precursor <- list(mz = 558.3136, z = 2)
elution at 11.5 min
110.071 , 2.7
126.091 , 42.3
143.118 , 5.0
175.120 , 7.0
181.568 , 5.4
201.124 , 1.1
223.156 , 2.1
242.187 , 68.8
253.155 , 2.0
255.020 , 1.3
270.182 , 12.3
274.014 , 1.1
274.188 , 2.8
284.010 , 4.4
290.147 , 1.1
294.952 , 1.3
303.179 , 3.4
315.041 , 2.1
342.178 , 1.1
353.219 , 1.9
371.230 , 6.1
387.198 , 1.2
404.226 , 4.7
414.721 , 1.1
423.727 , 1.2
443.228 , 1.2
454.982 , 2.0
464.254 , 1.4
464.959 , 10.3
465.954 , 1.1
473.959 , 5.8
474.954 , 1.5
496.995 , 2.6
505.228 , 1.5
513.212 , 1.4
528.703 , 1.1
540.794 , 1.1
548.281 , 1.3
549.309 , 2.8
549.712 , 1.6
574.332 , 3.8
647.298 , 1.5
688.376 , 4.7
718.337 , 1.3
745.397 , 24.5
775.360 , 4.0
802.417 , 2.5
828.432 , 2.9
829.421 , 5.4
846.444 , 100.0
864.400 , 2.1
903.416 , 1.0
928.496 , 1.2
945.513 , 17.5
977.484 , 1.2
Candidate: K[+42.0106]VTGNK[+42.0106]TQR (90%)
Modified residues: acetylation on K1 and acetylation on K6; Chemical formula: C46H82N16O16; Error: +2.8 ppm; Intensity explained: 82%; Protein's organism: Saccharomyces cerevisiae; Observed mass: 1114.613 Da
Labelled peaks: Imm-K(ac)-NH3 at 126.091, a1 at 143.118, y1 at 175.120, VT internal at 201.124, a2 at 242.187, b2-NH3 at 253.155, b2 at 270.182, y2 at 303.179, GNK[+42.0106] internal at 342.178, b3-H2O at 353.219, b3 at 371.230, y3-NH3 at 387.198, y3 at 404.226, y7-H2O++ at 414.721, y7++ at 423.727, TGNK[+42.0106] internal at 443.228, y8-H2O++ at 464.254, precursor-H2O++ at 549.309, y4 at 574.332, y5 at 688.376, y6 at 745.397, y7-H2O at 828.432, y7-NH3 at 829.421, y7 at 846.444, y8 at 945.513

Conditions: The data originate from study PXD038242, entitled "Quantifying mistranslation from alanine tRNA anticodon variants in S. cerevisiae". Source organism: Saccharomyces cerevisiae. Sample conditions: material: cells; medium: medium lacking leucine and uracil. Peptides were generated by digestion with trypsin. Acquired on Orbitrap Eclipse with HCD.